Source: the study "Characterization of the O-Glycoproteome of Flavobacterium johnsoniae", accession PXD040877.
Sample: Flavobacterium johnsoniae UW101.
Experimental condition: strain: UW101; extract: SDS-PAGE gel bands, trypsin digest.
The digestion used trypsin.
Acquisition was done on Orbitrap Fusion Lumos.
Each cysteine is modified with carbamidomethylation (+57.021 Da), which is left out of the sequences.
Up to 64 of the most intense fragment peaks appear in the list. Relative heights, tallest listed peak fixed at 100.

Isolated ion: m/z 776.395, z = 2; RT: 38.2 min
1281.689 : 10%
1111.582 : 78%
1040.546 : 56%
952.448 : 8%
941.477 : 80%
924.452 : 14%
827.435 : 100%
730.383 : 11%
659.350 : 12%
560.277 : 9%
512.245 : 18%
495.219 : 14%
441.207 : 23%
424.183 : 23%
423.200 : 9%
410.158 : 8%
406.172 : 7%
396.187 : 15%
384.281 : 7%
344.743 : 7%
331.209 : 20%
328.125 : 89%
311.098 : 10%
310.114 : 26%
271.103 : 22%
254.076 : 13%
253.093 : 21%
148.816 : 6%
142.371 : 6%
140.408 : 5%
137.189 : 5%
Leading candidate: unassigned
Measured neutral mass: 1550.775 Da